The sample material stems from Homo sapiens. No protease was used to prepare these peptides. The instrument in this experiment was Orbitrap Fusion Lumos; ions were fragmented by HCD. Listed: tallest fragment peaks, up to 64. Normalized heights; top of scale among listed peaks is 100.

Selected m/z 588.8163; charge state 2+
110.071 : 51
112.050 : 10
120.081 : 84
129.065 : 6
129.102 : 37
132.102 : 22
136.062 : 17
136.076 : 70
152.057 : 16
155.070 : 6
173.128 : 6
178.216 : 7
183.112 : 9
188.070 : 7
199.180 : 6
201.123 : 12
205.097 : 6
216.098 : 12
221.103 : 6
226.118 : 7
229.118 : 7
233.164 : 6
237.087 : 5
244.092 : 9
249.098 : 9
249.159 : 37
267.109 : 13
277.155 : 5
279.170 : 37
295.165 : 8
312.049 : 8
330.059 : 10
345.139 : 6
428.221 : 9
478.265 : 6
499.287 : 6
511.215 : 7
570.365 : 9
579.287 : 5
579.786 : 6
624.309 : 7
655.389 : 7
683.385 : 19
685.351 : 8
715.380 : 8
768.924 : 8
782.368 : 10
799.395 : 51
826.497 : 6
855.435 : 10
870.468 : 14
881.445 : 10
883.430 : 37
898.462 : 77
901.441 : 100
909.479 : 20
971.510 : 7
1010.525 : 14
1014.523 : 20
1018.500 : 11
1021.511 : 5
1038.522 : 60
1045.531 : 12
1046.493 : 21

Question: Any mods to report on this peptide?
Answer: No.

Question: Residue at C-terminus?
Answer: Leucine or isoleucine, L/I.

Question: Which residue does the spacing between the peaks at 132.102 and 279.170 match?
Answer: The gap equals 147.068 and corresponds to phenylalanine (F), which has a residue mass of 147.068.

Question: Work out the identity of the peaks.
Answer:
y1 132.10
y2 279.17
b4 499.29
b6 685.35
b7 799.40
b8 898.46
b9 1045.53
b7-NH3 782.37
a8 870.47
imm(F) 120.08

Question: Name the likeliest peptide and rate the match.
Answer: KLEQGENVFL
Posterior probability: 99%